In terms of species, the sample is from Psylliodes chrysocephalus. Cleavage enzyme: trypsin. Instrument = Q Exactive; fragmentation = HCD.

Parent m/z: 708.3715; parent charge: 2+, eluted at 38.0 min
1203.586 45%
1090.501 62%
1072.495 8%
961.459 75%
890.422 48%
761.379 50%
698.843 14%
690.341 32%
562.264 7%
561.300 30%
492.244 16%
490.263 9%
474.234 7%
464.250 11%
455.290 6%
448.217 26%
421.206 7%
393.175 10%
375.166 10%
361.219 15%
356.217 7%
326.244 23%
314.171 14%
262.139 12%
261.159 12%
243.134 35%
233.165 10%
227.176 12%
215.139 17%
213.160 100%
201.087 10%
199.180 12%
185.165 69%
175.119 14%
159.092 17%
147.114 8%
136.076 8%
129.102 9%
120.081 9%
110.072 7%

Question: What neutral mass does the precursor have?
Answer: Taking the proton mass 1.00728 off the m/z and then multiplying by 2 gives 1414.728 Da.

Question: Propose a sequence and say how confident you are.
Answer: VLLEAEAEAESVR, confident

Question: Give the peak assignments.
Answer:
y1	175.119
y3	361.219
y4	490.263
y5	561.300
y6	690.341
y7	761.379
y8	890.422
y9	961.459
y10	1090.501
y11	1203.586
b2	213.160
b3	326.244
b4	455.290
y10-H2O	1072.495
a2	185.165
internal LL-CO	199.180
internal EA	201.087
internal LE-CO	215.139
internal LL	227.176
internal LE	243.134
internal LEA	314.171
internal LLE	356.217

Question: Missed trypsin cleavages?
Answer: Zero.

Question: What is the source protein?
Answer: Band 7 domain-containing protein (PSYICH_LOCUS507, A0A9P0CGR8), residues 308 to 320.

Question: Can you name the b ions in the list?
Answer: b2, b3 and b4.